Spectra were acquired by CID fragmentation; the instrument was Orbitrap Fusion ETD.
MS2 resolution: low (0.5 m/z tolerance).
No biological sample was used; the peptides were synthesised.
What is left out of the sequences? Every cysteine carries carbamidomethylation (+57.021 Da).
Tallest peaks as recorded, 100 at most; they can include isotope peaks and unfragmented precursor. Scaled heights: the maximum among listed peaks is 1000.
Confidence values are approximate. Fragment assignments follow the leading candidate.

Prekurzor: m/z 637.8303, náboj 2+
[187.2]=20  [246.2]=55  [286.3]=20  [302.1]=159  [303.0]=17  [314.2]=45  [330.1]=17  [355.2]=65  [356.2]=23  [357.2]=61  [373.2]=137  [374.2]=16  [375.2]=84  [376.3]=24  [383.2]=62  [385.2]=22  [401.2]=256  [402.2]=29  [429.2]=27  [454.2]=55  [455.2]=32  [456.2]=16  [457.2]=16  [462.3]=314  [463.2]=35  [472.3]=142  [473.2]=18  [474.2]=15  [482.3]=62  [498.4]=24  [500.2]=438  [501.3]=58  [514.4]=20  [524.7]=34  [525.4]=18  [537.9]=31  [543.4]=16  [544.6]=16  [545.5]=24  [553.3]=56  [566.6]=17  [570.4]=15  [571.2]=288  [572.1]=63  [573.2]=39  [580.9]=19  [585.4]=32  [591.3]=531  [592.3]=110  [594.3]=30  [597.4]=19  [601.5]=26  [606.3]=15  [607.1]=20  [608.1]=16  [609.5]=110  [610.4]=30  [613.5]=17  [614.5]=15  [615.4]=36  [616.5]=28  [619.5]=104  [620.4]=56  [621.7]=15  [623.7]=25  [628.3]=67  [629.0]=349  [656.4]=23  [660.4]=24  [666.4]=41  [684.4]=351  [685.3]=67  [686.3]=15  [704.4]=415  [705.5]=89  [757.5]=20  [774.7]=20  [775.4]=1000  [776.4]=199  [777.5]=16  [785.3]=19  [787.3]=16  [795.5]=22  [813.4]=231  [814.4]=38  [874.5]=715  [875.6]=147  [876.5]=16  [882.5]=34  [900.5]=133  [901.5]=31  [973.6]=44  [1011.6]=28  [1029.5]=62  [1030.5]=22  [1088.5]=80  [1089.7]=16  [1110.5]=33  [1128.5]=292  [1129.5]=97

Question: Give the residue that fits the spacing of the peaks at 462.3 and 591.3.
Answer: Here the gap is 129.0, a match for glutamate (E) with its residue mass of 129.0.

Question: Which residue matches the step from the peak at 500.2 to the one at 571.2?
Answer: Peak-to-peak difference 71.0; matches alanine (A), residue mass 71.0.

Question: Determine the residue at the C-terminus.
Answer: Lysine, written K.

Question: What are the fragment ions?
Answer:
y2	246.2
b3	302.1
y3-18	357.2
a4	373.2
y3	375.2
y3 13C	376.3
b4-18	383.2
b4	401.2
b4 13C	402.2
y4	462.3
y4 13C	463.2
a5	472.3
b5-18	482.3
b5	500.2
b5 13C	501.3
b6-18	553.3
b6	571.2
b6 13C	572.1
y5	591.3
y5 13C	592.3
precursor-18^2	629.0
a7	656.4
b7-18	666.4
b7	684.4
b7 13C	685.3
y6	704.4
y6 13C	705.5
y7-18	757.5
y7	775.4
y7 13C	776.4
b8-18	795.5
b8	813.4
b8 13C	814.4
y8	874.5
y8 13C	875.6
b9-18	882.5
b9	900.5
b9 13C	901.5
y9	973.6
b10	1029.5
b10 13C	1030.5
y10	1088.5
y10 13C	1089.7
b11-18	1110.5
b11	1128.5
b11 13C	1129.5

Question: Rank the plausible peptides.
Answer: ADDVVAIESEVK [high, 99%]

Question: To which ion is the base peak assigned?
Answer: m/z: 775.4 | Ion: y7 | Description: the last 7 residues (AIESEVK), charge 1+

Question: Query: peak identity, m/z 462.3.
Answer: m/z 462.3 is identified as y4, representing the last 4 residues (SEVK), charge 1+.

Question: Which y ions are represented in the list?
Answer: y2, y3, y4, y5, y6, y7, y8, y9 and y10.